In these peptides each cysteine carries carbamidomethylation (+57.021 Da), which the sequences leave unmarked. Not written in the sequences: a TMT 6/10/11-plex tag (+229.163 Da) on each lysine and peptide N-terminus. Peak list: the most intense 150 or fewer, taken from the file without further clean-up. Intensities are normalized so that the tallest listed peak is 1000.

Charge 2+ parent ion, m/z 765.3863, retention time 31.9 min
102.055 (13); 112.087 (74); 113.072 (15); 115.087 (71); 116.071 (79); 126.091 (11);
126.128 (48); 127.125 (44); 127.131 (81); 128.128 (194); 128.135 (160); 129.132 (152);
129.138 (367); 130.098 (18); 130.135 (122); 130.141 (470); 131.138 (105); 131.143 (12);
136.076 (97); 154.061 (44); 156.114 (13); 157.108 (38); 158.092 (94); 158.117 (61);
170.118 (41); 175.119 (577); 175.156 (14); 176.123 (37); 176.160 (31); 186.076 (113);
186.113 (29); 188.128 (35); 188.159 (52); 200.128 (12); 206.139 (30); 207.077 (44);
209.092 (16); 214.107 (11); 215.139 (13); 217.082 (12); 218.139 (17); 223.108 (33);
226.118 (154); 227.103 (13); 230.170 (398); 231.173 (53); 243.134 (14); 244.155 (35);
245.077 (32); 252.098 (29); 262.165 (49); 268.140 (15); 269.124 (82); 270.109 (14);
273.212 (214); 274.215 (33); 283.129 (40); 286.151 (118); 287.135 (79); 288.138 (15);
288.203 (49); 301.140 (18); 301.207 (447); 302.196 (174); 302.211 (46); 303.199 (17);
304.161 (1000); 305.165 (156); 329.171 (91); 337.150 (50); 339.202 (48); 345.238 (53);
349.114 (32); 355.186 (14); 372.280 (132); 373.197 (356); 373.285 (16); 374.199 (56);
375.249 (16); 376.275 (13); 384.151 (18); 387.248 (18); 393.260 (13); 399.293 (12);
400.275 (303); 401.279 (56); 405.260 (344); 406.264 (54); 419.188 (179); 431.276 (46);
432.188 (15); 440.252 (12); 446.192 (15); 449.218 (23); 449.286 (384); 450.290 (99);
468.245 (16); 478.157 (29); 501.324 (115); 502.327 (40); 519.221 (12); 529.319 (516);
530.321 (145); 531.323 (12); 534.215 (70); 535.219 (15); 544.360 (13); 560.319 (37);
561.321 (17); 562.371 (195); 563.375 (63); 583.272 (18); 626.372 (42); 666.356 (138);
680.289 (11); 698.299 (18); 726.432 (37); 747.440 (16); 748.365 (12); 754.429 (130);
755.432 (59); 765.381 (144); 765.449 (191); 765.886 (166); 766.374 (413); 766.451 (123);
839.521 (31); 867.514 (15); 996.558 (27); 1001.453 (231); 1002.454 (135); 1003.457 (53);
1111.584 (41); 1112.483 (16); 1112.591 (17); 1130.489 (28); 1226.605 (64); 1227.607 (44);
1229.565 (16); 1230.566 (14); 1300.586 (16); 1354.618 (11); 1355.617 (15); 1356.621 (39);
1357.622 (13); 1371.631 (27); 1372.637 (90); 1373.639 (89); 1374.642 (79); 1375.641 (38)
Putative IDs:
#1 AVEPQLEDDER: 99%
Modifications: only the fixed ones | Molecular formula: C61[13C]4H105N16[15N]O25 | Theoretical neutral mass: 1528.7572 Da | Protein: Phospholipid transfer protein (Pltp, P55065) | Residues: 252-262 | Precursor neutral mass: 1528.758 Da | Stretches of unproven order: none
Explained peaks:
- y1, 175.12
- y2, 304.16
- y3, 419.19
- y4, 534.22
- y8, 1001.45
- y9, 1130.49
- y10, 1229.57
- b1, 301.21
- b2, 400.28
- b3, 529.32
- b4, 626.37
- b5, 754.43
- b6, 867.51
- b7, 996.56
- b8, 1111.58
- b9, 1226.61
- y1-H2O, 157.11
- y1-NH3, 158.09
- y2-H2O, 286.15
- y2-NH3, 287.14
- y9-H2O, 1112.48
- a1, 273.21
- a2, 372.28
- a3, 501.32
- a5, 726.43
- a6, 839.52
- precursor^2+, 765.38
- internal-EP-H2O, 209.09
- internal-LE-CO, 215.14
- internal-ED-CO, 217.08
- internal-PQ, 226.12
- internal-EP, 227.10
- internal-LE, 243.13
- internal-ED, 245.08
- internal-PQL, 339.20
- internal-EPQL, 468.25
- internal-PQLED, 583.27
- internal-PQLEDD, 698.30
- E immonium, 102.06
- R-NH3 immonium, 112.09
- cleaved tag, 230.17
- tag reporter, 126.13
- tag reporter, 127.13
- tag reporter, 127.13
- tag reporter, 128.13
- tag reporter, 128.14
- tag reporter, 129.13
- tag reporter, 129.14
- tag reporter, 130.14
- tag reporter, 130.14
- tag reporter, 131.14
- tag reporter, 131.14
- y1 isotope, 176.12
- cleaved tag isotope, 231.17
- a1 isotope, 274.22
- y2-NH3 isotope, 288.14
- b1 isotope, 302.21
- y2 isotope, 305.17
- a2 isotope, 373.29
- b2 isotope, 401.28
- a3 isotope, 502.33
- b3 isotope, 530.32
- b3 2nd isotope, 531.32
- y4 isotope, 535.22
- b5 isotope, 755.43
- precursor^2+ isotope, 765.89
- y8 isotope, 1002.45
- y8 2nd isotope, 1003.46
- b8 isotope, 1112.59
- b9 isotope, 1227.61
- y10 isotope, 1230.57

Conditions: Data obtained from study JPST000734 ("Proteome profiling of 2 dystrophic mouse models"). Species of origin: Mus musculus. Sample details: strain: C57BL/6 background; material: tibialis anterior muscle; health: mixed: healthy and Duchenne muscular dystrophy models; multiplexed genotypes: wild type, mdx, mdx52 (3 mice each); fraction: IEF fraction 08. Digestion was done with trypsin. MS/MS on Q Exactive, fragmentation by HCD.